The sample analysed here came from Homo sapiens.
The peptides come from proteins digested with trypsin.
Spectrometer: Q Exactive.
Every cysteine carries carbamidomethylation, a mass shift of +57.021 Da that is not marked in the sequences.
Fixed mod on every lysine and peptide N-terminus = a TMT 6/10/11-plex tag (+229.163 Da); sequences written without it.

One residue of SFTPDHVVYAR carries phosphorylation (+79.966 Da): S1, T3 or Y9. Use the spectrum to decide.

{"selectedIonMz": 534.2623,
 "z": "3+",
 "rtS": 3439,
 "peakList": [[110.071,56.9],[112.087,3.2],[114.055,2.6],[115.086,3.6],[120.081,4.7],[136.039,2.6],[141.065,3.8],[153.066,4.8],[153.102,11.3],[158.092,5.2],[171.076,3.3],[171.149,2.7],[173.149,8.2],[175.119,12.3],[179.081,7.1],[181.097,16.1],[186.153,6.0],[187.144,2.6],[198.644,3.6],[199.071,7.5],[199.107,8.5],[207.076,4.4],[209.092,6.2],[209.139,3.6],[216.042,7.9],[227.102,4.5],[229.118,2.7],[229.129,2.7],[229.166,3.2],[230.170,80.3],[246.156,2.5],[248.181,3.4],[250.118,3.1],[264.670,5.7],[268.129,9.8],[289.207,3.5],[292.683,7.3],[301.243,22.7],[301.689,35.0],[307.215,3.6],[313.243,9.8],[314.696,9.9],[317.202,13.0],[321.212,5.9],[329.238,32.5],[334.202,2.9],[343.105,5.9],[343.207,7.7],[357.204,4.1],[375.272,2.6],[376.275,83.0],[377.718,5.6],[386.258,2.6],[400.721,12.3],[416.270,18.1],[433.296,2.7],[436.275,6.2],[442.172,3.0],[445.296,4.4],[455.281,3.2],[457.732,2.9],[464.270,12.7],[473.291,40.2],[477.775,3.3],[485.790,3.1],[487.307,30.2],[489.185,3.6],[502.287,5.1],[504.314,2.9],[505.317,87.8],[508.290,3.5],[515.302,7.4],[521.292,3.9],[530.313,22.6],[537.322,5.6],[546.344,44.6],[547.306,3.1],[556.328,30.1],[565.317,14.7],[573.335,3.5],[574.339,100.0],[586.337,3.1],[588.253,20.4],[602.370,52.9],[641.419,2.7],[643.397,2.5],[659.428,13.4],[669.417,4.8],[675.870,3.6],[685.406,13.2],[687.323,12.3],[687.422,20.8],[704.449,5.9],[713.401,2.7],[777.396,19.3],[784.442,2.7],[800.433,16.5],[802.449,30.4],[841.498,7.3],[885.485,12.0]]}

On the basis of b(3) at 565.317, y(4) at 588.253 and b(5) at 777.396, the site that fits is Y9, not T3. A modification at Y9 accounts for b(3) at 565.317, y(4) at 588.253 and b(5) at 777.396, whereas one at S1 does not. SFTPDHVVY[Phospho]AR, modified at Y9.

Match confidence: confident, 99%
Peak assignments: imm H (110.071); imm R-NH3 (112.087); imm F (120.081); y(1)-NH3 (158.092); y(1) (175.119); imm Y(ph) (216.042); y(2)-NH3 (229.129); cleaved tag (230.170); y(2) (246.156); a(1) (289.207); b(1) (317.202); a(2) (436.275); b(6)²⁺ (457.732); b(2) (464.270); y(3) (489.185); a(3) (537.322); b(3)-H2O (547.306); b(3) (565.317); y(4) (588.253); y(5) (687.323); b(5) (777.396)